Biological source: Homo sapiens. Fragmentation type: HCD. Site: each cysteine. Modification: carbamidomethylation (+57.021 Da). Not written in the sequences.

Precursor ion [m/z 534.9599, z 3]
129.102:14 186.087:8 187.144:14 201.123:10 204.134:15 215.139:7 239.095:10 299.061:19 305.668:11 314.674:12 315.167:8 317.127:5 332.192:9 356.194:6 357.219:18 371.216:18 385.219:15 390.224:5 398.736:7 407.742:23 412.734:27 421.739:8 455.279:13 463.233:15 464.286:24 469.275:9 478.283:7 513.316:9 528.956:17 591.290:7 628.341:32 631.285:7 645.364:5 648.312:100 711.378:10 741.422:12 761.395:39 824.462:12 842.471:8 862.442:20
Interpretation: RLDKDLTIGQMQGK - firm, 99%
Modifications: none
Molecular formula: C67H119N21O22S
Theoretical neutral mass: 1601.8559 Da
Error: +1.2 ppm
Explained intensity: 76%
Measured neutral mass: 1601.858 Da
Fragment matches: 648.312 (y6); 761.395 (y7); 628.341 (b5); 412.734 (b7-H2O++); 862.442 (y8); 371.216 (b6++); 528.956 (precursor-H2O+++); 204.134 (y2); 385.219 (b3); 463.233 (y4); 187.144 (internal-LT-CO); 129.102 (y1-H2O); 314.674 (b5++); 824.462 (b7-H2O); 741.422 (b6); 305.668 (b5-H2O++); 469.275 (b8-H2O++); 332.192 (y3); 513.316 (b4); 842.471 (b7); 315.167 (y3-NH3); 421.739 (b7++); 186.087 (internal-GQ); 478.283 (b8++); 591.290 (y5); 631.285 (y6-NH3); 215.139 (internal-LT); 317.127 (internal-GQM)